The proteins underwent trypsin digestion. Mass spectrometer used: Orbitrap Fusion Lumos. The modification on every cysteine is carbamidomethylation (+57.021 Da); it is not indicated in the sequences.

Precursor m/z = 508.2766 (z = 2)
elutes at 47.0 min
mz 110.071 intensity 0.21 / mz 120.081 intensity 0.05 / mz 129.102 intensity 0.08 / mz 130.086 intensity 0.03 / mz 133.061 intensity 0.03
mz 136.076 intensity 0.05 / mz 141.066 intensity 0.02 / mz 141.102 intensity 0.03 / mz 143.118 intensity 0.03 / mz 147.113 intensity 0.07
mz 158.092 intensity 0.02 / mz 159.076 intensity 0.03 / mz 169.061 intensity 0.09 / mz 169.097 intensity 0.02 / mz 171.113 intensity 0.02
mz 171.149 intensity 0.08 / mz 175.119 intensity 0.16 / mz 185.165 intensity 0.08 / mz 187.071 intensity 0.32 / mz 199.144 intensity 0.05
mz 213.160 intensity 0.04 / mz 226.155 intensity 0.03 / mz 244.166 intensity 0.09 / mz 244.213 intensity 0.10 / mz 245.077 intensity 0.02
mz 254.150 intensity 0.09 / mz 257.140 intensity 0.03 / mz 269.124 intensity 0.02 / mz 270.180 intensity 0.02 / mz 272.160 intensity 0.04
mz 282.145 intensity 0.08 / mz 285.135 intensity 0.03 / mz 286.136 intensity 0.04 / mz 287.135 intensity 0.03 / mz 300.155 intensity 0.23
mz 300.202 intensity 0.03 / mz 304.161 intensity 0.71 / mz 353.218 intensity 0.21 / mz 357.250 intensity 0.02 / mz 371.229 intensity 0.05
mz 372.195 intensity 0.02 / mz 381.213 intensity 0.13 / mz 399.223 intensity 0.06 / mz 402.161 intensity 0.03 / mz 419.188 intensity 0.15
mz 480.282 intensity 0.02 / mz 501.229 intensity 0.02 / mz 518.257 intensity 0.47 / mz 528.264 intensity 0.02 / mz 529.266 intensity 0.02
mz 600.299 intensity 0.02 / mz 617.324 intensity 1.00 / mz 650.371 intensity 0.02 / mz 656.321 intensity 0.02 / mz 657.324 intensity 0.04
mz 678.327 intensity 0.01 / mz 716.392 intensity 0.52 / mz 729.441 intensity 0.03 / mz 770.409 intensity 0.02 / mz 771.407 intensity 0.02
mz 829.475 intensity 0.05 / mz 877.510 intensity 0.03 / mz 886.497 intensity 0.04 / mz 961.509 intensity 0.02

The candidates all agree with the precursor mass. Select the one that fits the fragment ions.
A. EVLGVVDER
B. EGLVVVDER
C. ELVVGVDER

EGLVVVDER, choice B.

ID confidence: very strong
Fragment ions:
y1: 175.119
y2: 304.161
y3: 419.188
y4: 518.257
y5: 617.324
y6: 716.392
y7: 829.475
y8: 886.497
b2: 187.071
b3: 300.155
b4: 399.223
y1-NH3: 158.092
y2-NH3: 287.135
y3-NH3: 402.161
y4-NH3: 501.229
y5-NH3: 600.299
b2-H2O: 169.061
b3-H2O: 282.145
b4-H2O: 381.213
b5-H2O: 480.282
a2: 159.076
a3: 272.160
a4: 371.229
int GL-CO: 143.118
int GL: 171.113
int VV-CO: 171.149
int LV-CO: 185.165
int VV: 199.144
int LV: 213.160
int DE: 245.077
int GLV: 270.180